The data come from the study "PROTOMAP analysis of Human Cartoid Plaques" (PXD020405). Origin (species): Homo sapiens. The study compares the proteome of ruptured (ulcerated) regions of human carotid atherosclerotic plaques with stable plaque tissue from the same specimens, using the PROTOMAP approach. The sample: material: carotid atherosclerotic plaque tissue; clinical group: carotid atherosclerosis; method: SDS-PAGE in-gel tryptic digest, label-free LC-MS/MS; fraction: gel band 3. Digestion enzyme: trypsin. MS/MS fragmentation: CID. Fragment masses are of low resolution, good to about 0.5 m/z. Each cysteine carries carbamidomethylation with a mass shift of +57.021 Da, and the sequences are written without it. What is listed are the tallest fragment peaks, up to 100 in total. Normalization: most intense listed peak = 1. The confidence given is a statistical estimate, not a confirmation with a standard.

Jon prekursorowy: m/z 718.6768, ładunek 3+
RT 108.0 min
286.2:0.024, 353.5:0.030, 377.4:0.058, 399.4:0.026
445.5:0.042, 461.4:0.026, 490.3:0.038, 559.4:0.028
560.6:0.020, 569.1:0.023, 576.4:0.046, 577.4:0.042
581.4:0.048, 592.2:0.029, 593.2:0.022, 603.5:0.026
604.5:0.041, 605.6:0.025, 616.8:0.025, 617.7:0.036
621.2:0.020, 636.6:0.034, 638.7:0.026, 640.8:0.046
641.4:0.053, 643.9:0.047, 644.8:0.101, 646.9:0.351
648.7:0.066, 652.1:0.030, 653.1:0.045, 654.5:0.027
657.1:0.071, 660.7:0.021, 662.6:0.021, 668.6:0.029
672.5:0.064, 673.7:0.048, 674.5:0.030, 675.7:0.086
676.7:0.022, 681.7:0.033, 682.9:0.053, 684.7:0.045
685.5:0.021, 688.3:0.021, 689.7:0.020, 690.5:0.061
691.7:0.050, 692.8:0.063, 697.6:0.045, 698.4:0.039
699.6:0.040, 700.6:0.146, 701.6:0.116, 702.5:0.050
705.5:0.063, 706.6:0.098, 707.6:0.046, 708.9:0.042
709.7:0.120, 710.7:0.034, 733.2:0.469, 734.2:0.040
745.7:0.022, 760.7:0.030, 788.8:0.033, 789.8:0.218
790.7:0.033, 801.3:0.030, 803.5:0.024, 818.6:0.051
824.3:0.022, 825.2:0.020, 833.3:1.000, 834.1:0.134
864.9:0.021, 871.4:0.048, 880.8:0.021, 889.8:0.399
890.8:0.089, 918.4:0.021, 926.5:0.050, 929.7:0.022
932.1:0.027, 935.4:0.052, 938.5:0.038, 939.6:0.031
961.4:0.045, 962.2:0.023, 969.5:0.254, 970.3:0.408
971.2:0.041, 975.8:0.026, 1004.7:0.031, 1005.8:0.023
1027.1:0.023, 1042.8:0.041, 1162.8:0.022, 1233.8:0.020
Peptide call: TDCLSLPSFEN[+0.9840]AIP[+15.9949]MGEKK
Match probability: 50%
Competing matches: TDCLSLPSFEN[+0.9840]AIPM[+15.9949]GEKK, 40%
These differ only in where the modification sits.
From protein: Complement factor H (CFH, P08603); Protein positions: 987-1005
Ions assigned (top candidate):
* 461.4 = y4
* 705.5 = y6
* 818.6 = y7
* 733.2 = y13 2+
* 789.8 = y14 2+
* 833.3 = y15 2+
* 969.5 = y17 2+
* 646.9 = y17 3+
* 377.4 = b3
* 490.3 = b4
* 690.5 = b6
* 675.7 = y12-H2O 2+
* 889.8 = y16 2+ or y8